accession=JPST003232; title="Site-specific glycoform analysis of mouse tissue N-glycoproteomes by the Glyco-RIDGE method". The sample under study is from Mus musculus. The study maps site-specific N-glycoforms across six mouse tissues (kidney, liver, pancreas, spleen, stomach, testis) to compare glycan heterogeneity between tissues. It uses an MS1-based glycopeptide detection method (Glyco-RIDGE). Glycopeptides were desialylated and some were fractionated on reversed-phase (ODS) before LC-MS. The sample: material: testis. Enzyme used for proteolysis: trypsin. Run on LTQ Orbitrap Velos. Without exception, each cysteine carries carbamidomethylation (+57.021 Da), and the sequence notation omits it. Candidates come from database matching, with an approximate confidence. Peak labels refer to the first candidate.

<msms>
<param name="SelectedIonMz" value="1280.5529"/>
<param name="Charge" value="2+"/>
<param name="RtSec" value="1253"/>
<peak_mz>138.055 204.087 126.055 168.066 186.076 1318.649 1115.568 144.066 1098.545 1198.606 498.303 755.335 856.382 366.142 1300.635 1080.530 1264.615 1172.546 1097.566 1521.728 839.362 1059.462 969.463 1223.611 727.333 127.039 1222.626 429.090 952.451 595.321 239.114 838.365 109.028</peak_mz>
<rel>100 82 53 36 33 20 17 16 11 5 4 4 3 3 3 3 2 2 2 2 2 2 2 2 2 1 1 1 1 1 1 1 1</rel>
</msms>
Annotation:
138.055  HexNAc fragment oxonium
144.066  HexNAc fragment oxonium
168.066  HexNAc-2H2O oxonium
186.076  HexNAc-H2O oxonium
204.087  HexNAc oxonium
239.114  HT internal
366.142  HexHexNAc oxonium
498.303  y4
595.321  y5-NH3
727.333  a7
755.335  b7
838.365  b8-H2O
839.362  b8-NH3
856.382  b8
952.451  b9-NH3
969.463  b9
1115.568  Y0
1318.649  Y1
1521.728  Y2
Best hit: STEVSNHTLK plus an N-glycan near 1445 Da; its composition is open
Assignment confidence: highly likely
Precursor neutral mass: 2559.091 Da